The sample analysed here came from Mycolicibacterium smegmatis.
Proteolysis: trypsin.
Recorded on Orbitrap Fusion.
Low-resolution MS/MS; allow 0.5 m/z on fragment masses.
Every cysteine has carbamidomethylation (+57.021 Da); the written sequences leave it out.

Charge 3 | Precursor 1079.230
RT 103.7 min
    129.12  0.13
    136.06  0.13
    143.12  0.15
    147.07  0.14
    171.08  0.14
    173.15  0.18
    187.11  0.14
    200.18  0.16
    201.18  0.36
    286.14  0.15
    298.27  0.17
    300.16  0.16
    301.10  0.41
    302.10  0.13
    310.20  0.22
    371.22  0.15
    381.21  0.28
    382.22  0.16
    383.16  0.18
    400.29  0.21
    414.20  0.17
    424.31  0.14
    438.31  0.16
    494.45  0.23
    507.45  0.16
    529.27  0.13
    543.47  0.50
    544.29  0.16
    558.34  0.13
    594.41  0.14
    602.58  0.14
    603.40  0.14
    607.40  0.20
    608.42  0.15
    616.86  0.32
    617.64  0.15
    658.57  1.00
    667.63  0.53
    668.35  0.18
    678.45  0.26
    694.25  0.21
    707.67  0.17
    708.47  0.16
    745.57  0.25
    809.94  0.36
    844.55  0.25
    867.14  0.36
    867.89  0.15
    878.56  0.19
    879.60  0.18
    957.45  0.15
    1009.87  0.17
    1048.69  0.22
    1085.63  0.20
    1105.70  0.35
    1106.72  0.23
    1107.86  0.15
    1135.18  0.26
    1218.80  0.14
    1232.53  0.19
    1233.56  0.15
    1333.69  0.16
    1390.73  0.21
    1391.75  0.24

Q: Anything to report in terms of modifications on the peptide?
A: No, none.

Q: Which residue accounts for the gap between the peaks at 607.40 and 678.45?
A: A gap of 71.05 fits alanine (A), residue mass 71.04.

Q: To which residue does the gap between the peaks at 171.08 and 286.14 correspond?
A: The spacing of 115.06 matches aspartate (D), whose residue mass is 115.03.

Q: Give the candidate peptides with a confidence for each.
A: GLDPSHHVNGAFTVGENIGDLGGLSIALLAYK
Assignment confidence: very strong

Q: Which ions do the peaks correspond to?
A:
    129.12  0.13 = y1-H2O
    136.06  0.13 = Y immonium
    143.12  0.15 = a2
    147.07  0.14 = y1
    171.08  0.14 = b2
    173.15  0.18 = ?
    187.11  0.14 = ?
    200.18  0.16 = ?
    201.18  0.36 = ?
    286.14  0.15 = b3
    298.27  0.17 = ?
    300.16  0.16 = ?
    301.10  0.41 = ?
    302.10  0.13 = ?
    310.20  0.22 = y2
    371.22  0.15 = ?
    381.21  0.28 = y3
    382.22  0.16 = ?
    383.16  0.18 = b4
    400.29  0.21 = ?
    414.20  0.17 = ?
    424.31  0.14 = ?
    438.31  0.16 = ?
    494.45  0.23 = y4
    507.45  0.16 = ?
    529.27  0.13 = ?
    543.47  0.50 = b11^2
    544.29  0.16 = ?
    558.34  0.13 = ?
    594.41  0.14 = ?
    602.58  0.14 = ?
    603.40  0.14 = ?
    607.40  0.20 = y5
    608.42  0.15 = ?
    616.86  0.32 = b12^2
    617.64  0.15 = ?
    658.57  1.00 = ?
    667.63  0.53 = b13^2 or y13^2
    668.35  0.18 = ?
    678.45  0.26 = y6
    694.25  0.21 = ?
    707.67  0.17 = ?
    708.47  0.16 = ?
    745.57  0.25 = b15^2
    809.94  0.36 = b16^2 or y16^2
    844.55  0.25 = ?
    867.14  0.36 = b17^2
    867.89  0.15 = ?
    878.56  0.19 = y8
    879.60  0.18 = ?
    957.45  0.15 = b9
    1009.87  0.17 = ?
    1048.69  0.22 = y10
    1085.63  0.20 = b11 or b22-H2O^2
    1105.70  0.35 = y11
    1106.72  0.23 = y11 M+1
    1107.86  0.15 = ?
    1135.18  0.26 = ?
    1218.80  0.14 = y12
    1232.53  0.19 = b12
    1233.56  0.15 = b12 M+1
    1333.69  0.16 = b13
    1390.73  0.21 = y14
    1391.75  0.24 = ?